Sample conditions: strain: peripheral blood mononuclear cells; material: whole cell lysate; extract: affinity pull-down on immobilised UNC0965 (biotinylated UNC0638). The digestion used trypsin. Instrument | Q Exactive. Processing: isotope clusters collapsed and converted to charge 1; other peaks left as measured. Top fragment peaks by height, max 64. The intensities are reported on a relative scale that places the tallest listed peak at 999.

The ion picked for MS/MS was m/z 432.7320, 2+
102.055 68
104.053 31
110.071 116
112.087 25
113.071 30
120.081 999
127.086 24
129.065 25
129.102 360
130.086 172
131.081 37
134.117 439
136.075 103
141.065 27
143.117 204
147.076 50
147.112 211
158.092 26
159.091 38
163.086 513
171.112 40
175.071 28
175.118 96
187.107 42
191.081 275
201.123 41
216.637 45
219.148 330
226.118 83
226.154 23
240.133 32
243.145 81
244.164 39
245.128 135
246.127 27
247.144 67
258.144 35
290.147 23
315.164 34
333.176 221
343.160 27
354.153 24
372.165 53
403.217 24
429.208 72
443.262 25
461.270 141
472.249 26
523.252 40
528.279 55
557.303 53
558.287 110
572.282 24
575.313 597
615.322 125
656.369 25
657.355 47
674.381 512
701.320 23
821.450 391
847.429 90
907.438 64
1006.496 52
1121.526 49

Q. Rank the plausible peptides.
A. (carb)-FVNKGEK (0.90)

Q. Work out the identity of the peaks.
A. 147.112 y1, 333.176 y3, 461.270 y4, 575.313 y5, 674.381 y6, 191.081 b1, 290.147 b2, 129.102 y1-H2O, 130.086 y1-NH3, 258.144 y2-H2O, 315.164 y3-H2O, 443.262 y4-H2O, 557.303 y5-H2O, 558.287 y5-NH3, 656.369 y6-H2O, 657.355 y6-NH3, 572.282 b5-NH3, 701.320 b6-NH3, 163.086 a1, 243.145 internal NK, 429.208 internal NKGE, 102.055 imm(E), 120.081 imm(F)

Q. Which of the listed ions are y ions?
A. y1, y3, y4, y5 and y6.

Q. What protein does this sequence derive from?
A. H/ACA ribonucleoprotein complex subunit 2 (NHP2, Q9NX24), residues 70 to 76.

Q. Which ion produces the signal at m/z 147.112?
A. m/z 147.112 corresponds to y1, i.e. the last residue (K), charge 1+.

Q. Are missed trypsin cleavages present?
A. Yes: after K4 (1 in all).